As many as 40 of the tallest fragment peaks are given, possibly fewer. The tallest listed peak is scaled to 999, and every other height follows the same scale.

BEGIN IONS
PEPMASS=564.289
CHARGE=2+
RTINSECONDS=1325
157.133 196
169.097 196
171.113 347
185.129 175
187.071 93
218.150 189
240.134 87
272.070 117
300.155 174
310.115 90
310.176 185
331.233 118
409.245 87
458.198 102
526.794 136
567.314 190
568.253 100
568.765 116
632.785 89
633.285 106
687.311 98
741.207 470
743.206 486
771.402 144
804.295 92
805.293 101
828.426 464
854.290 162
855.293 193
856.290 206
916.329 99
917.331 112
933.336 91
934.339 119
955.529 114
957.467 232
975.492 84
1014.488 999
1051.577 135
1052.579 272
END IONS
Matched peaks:
m/z 310.176: y2 +YK
m/z 409.245: y3 +V
m/z 567.314: y5 +GT
m/z 771.402: y7 +GF
m/z 828.426: y8 +G
m/z 957.467: y9 +E
m/z 1014.488: y10 +G
m/z 171.113: b2 +IG
m/z 300.155: b3 +E
Assignment: IGEGGFGTVYK, 0.70; or LGEGGFGTVYK, 0.30
Leucine and isoleucine cannot be told apart here.
Neutral mass: 1126.563 Da

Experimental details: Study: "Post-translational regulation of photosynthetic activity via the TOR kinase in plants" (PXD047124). The sample comes from Nicotiana benthamiana. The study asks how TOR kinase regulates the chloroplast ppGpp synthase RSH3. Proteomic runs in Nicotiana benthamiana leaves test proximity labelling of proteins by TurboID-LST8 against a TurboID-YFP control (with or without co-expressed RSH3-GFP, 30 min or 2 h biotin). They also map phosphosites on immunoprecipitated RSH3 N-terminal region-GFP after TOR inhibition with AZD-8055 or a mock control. Sample details: material: leaf; treatment: biotin labelling; extract: streptavidin enrichment of biotinylated proteins. The enzyme used for digestion was trypsin. The instrument in this experiment was Q Exactive; ions were fragmented by HCD.